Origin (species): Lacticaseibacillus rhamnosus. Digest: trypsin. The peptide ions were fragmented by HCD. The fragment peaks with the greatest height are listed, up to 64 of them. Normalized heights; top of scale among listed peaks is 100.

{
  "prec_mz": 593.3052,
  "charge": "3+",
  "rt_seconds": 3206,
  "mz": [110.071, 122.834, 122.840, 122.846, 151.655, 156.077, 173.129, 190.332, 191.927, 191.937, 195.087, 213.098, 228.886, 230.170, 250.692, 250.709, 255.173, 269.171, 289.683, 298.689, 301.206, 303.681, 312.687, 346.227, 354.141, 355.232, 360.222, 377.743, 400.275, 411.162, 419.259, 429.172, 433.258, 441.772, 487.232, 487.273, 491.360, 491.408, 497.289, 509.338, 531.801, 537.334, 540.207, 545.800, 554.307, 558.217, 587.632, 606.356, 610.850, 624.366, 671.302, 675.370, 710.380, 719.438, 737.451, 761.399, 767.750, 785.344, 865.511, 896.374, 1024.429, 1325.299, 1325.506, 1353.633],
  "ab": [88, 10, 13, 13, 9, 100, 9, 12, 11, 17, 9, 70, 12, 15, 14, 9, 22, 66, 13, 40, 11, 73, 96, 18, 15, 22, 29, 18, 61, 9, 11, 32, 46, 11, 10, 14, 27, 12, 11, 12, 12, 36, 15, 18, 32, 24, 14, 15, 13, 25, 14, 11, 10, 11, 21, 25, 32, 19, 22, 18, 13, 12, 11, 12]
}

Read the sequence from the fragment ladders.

The uncharged mass of the precursor at m/z 593.3052 (3+) is 1776.894 Da.

y series read C-terminus first; origin at water plus a proton (19.018):
y1 156.077: +137.059 = H
y2 213.098: +57.021 = G
y4 429.172: +216.074 = a gap that may be C + L/I, or D + T, or E + S (this step gives no order)
y5 558.217: +129.045 = E
y6 671.302: +113.085 = L/I
y7 785.344: +114.042 = N
MH+ exceeds the last y ion by 992.56, corresponding to an unassigned stretch

The b ions, taken from the N-terminus, build up from a proton (1.007):
b1 301.206: +300.199 = A with the terminal +229.16
b2 400.275: +99.069 = V
b3 537.334: +137.059 = H
b4 624.366: +87.032 = S
b5 737.451: +113.085 = L/I
b6 865.511: +128.060 = Q

From b 865.511, y 785.344 and the neutral mass: 128.05 = Q

Putting the steps together: (tmt)-AVHSLQQNLE<gap 216.074>GH. This is not a full sequence. Read L as L or I.

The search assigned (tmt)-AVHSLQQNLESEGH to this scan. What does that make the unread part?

Gap 216.074 -> SE (216.075)
The whole peptide comes to 1776.896 Da, against 1776.894 measured.

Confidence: 0.99
Peak identities: y1 at 156.077, b4^2 at 312.687, H immonium at 110.071, b4-18^2 at 303.681, y2 at 213.098, b3^2 at 269.171, b2 at 400.275, b6^2 at 433.258, b3 at 537.334, b8^2 at 554.307, y4 at 429.172, b5-18^2 at 360.222, b4 at 624.366, y5 at 558.217, b6 at 865.511, b5 at 737.451, y7 at 785.344, b8-17^2 at 545.800, y8-17 at 896.374, y5-18 at 540.207, b4-18 at 606.356, intact tag at 230.170, y6 at 671.302, p-17^3 at 587.632, y9-17 at 1024.429, b9^2 at 610.850, a3 at 509.338, b5-18 at 719.438, b10^2 at 675.370, b1 at 301.206, b7^2 at 497.289, b11-17^2 at 710.380, y2-18 at 195.087, y4-18 at 411.162